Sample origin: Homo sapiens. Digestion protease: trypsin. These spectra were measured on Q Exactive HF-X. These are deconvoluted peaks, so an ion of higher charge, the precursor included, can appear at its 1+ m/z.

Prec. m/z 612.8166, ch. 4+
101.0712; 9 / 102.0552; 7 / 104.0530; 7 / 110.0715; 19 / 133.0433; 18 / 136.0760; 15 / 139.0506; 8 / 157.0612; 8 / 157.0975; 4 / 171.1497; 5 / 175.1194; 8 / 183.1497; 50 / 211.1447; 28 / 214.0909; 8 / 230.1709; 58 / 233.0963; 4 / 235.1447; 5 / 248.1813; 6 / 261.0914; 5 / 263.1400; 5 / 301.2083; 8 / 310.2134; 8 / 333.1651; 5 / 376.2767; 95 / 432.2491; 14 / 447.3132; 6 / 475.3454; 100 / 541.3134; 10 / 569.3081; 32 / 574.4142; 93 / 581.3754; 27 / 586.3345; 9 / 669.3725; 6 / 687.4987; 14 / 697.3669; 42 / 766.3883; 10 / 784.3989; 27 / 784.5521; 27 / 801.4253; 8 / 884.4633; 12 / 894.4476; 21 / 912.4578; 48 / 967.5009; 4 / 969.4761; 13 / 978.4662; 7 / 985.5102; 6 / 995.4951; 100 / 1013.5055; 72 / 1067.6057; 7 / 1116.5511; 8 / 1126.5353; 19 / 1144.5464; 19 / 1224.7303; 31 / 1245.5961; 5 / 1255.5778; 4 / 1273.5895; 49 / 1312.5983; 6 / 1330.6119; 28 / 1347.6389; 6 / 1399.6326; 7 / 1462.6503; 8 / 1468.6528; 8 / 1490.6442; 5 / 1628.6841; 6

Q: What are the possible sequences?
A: (tmt)-AMHQSQTMEGC(cam)SSPIVVK(tmt)
Chance of being right: 99%

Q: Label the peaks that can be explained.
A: 376.2767 y1, 475.3454 y2, 574.4142 y3, 687.4987 y4, 784.5521 y5, 301.2083 b1, 432.2491 b2, 569.3081 b3, 697.3669 b4, 784.3989 b5, 912.4578 b6, 1013.5055 b7, 1144.5464 b8, 1273.5895 b9, 1330.6119 b10, 1490.6442 b11, 766.3883 b5-H2O, 894.4476 b6-H2O, 995.4951 b7-H2O, 1126.5353 b8-H2O, 1255.5778 b9-H2O, 1312.5983 b10-H2O, 541.3134 a3, 669.3725 a4, 884.4633 a6, 985.5102 a7, 1116.5511 a8, 1245.5961 a9, 1462.6503 a11, 183.1497 internal PI-CO, 211.1447 internal PI, 233.0963 internal TM, 261.0914 internal ME, 310.2134 internal PIV, 101.0712 immonium Q, 102.0552 immonium E, 104.0530 immonium M, 110.0715 immonium H, 133.0433 immonium C(cam), 230.1709 whole tag